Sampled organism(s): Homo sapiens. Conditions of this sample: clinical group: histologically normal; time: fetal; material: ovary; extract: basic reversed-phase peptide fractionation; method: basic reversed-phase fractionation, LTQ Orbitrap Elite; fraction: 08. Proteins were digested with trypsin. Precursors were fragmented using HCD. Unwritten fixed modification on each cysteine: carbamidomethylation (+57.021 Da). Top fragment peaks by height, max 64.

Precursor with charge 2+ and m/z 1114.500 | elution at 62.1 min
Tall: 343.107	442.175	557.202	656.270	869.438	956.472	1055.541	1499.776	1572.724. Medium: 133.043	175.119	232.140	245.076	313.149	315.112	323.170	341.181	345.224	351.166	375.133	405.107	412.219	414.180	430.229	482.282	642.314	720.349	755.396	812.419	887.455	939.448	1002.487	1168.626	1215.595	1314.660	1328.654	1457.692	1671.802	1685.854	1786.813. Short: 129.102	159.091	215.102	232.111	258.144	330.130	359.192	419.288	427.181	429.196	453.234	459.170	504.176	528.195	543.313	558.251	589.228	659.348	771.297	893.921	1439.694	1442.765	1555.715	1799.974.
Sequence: (-17.03)-QACVDVDECIVSGGLCHLGR
Est. probability: 99%
PTMs: cyclisation to pyroglutamate on the N-terminus
Molecular formula: C90H146N28O32S3
Protein's organism: Homo sapiens
Neutral mass: 2226.985 Da
Matched peaks: 133.043 is imm. C(cam), 175.119 is y1, 215.102 is internal-VD, 232.140 is y2, 245.076 is internal-DE, 315.112 is a3, 330.130 is internal-DVD, 343.107 is b3, 345.224 is y3, 375.133 is internal-CVD, 405.107 is internal-DEC, 414.180 is a4, 429.196 is internal-VDVD, 442.175 is b4, 459.170 is internal-DVDE, 482.282 is y4, 504.176 is internal-VDEC, 557.202 is b5, 642.314 is y5, 656.270 is b6, 720.349 is y13-H2O++, 755.396 is y6, 771.297 is b7, 812.419 is y7, 869.438 is y8, 893.921 is y16++, 939.448 is y9-NH3, 956.472 is y9, 1055.541 is y10, 1168.626 is y11, 1328.654 is y12, 1439.694 is y13-H2O, 1457.692 is y13, 1572.724 is y14, 1671.802 is y15, 1786.813 is y16